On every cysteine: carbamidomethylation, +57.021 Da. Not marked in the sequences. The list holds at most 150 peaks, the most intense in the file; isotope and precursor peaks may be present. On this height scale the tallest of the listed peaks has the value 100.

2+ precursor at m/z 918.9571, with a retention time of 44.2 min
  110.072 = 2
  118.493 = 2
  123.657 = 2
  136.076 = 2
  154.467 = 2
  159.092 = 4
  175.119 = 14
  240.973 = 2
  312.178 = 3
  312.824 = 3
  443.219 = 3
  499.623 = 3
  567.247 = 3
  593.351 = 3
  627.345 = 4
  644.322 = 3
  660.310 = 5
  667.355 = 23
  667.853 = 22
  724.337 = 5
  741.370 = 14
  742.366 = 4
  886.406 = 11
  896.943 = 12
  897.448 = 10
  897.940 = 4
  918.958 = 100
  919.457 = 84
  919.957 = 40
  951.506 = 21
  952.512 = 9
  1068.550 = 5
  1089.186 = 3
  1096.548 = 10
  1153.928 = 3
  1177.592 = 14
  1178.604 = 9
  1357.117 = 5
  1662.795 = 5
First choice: TTWDRPEPLPPGWER (prob. 0.90)
Mods: none | Elemental formula: C84H121N23O24 | Bond coverage: 6 of 14 | Source protein: E3 ubiquitin-protein ligase Itchy homolog (ITCH, Q96J02) | Location: 352-366 | Observed mass: 1835.900 Da | Order not shown by the fragments: T1-D4, P6-E7, P8-L9, P11-E14
Annotation: 918.96 = prec++, 919.46 = prec++ isotope, 919.96 = prec++ 2nd isotope, 667.36 = y11++, 667.85 = y11++ isotope, 951.51 = y8+, 175.12 = y1+, 1177.59 = y10+, 741.37 = y6+, 886.41 = b7+, 1096.55 = b9+, 1178.60 = y10+ isotope, 952.51 = y8+ isotope, 1068.55 = a9+, 724.34 = y6-NH3+, 1662.80 = b14+, 660.31 = b5+, 159.09 = immonium W, 644.32 = y5+

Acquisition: Sample from Homo sapiens. Peptides were produced with trypsin as the protease. Fragmentation mode: HCD.